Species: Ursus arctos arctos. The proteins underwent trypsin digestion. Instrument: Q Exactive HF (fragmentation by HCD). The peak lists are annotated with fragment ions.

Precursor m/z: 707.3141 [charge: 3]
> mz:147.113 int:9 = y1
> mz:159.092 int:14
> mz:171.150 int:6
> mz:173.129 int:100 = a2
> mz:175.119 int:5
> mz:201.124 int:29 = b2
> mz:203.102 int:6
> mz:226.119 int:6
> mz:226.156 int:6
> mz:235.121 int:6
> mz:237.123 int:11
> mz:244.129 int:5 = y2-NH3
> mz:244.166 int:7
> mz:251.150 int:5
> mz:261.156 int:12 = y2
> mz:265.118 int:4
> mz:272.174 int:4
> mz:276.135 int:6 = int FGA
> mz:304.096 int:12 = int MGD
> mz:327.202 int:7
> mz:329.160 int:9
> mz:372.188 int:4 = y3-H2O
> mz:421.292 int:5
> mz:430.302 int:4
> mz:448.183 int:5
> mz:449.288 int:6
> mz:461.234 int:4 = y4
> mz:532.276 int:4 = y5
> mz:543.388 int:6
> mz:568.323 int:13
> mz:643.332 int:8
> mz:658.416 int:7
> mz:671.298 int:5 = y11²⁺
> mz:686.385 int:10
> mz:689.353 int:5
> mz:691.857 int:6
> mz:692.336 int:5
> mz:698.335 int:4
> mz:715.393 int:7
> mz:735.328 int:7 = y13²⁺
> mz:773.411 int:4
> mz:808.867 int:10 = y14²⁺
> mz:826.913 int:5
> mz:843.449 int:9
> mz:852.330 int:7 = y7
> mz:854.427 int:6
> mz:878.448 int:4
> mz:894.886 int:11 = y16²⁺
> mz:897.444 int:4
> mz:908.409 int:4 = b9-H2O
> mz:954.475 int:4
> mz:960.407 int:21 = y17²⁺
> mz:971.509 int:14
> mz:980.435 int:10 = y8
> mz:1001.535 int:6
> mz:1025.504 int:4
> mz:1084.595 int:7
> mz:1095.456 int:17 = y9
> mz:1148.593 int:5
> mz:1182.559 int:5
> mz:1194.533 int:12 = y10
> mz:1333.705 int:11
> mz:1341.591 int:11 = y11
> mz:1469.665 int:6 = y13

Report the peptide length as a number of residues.
Residues: 19.

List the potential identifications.
TVMGDFGAFVDKC(cam)C(cam)AAENK
Probability: 99%
Competing matches: none close

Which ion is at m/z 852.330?
Ion: y7. m/z: 852.330. Corresponds to the last 7 residues (CCAAENK), charge 1+.